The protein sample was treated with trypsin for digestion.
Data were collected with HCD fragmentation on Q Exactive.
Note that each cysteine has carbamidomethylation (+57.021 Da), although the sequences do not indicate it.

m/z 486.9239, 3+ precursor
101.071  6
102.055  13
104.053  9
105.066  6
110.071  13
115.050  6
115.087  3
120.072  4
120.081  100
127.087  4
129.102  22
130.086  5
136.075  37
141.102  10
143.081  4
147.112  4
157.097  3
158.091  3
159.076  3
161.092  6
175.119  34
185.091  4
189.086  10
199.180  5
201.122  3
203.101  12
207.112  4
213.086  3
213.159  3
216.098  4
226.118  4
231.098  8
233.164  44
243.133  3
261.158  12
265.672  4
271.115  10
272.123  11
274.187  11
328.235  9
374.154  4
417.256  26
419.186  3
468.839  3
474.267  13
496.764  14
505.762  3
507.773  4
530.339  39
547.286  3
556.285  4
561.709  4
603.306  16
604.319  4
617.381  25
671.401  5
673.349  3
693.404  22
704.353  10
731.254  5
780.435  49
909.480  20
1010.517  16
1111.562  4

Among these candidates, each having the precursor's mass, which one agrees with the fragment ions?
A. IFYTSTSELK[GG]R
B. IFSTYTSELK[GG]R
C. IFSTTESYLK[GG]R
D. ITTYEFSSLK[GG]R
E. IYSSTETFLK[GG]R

C
Matches (b and y ions) = 6 for A, 10 for B, 13 for C, 6 for D and 5 for E.

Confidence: secure
Explained peaks:
  102.055 imm(E)
  120.081 imm(F)
  136.075 imm(Y)
  158.091 y1-NH3
  161.092 ST-CO internal
  175.119 y1
  185.091 TT-H2O internal
  189.086 ST internal
  203.101 TT internal
  213.086 TE-H2O internal
  231.098 TE internal
  233.164 a2
  261.158 b2
  265.672 y3²⁺
  417.256 y2
  496.764 y7-H2O²⁺
  505.762 y7²⁺
  530.339 y3
  547.286 y8-H2O²⁺
  556.285 y8²⁺
  673.349 y10²⁺
  693.404 y4
  780.435 y5
  909.480 y6
  1010.517 y7
  1111.562 y8